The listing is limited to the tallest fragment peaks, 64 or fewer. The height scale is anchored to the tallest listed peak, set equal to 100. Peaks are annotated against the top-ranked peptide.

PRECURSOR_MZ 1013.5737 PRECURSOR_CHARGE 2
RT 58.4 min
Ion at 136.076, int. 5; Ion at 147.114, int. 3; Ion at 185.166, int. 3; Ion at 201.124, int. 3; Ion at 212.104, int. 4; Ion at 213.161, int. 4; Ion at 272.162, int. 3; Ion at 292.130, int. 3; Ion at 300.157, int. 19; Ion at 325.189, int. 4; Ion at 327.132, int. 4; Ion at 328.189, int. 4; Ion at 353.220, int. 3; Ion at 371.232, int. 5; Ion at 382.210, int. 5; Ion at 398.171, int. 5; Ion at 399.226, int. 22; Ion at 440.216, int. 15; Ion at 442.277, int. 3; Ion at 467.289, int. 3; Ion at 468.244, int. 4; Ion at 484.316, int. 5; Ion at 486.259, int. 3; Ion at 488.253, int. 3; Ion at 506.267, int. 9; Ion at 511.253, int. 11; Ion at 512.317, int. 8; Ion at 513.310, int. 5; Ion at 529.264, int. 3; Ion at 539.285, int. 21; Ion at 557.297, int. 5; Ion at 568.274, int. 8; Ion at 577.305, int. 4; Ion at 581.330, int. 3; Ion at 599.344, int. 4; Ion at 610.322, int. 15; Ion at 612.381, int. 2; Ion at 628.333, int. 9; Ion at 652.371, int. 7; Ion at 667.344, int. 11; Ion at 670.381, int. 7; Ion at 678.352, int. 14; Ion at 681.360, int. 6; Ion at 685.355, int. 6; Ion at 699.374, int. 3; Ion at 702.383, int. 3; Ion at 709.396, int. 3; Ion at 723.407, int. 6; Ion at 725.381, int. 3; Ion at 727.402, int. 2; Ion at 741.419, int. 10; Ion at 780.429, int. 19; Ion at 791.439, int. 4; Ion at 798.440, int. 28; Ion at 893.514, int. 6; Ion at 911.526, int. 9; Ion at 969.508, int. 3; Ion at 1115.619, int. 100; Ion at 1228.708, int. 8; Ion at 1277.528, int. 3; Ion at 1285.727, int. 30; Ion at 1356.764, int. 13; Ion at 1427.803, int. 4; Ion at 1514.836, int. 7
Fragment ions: y1+ 147.114 | y4+ 506.267 | y5+ 577.305 | y6+ 678.352 | y7+ 791.439 | y10+ 1115.619 | y11+ 1228.708 | y12+ 1285.727 | y13+ 1356.764 | y14+ 1427.803 | y15+ 1514.836 | b3+ 300.157 | b4+ 399.226 | b5+ 512.317 | b6+ 599.344 | b7+ 670.381 | b8+ 741.419 | b9+ 798.440 | b10+ 911.526 | y4-H2O+ 488.253 | b6-H2O+ 581.330 | b7-H2O+ 652.371 | b8-H2O+ 723.407 | b9-H2O+ 780.429 | b10-H2O+ 893.514 | a3+ 272.162 | a4+ 371.232 | a5+ 484.316 | int IV-CO 185.166 | int IS 201.124 | int PN 212.104 | int IV 213.161 | int IPN 325.189 | int DIV 328.189 | int GIPN 382.210
Rank 1: ADIVISAAGIPNLITADMIK
Confidence: 0.99
Modifications: none
Chemical formula: C90H156N22O28S
Theoretical neutral mass: 2025.1180 Da
Bond coverage: 13 of 19
Protein: Bifunctional methylenetetrahydrofolate dehydrogenase/cyclohydrolase, mitochondrial (MTHFD2, P13995)
Position in protein: 247-266
Protein's organism: Homo sapiens
Measured neutral mass: 2025.133 Da
Order taken from the database: A1-I3, P11-L13, D17-I19

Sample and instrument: Organism: Homo sapiens. Fragmentation: HCD.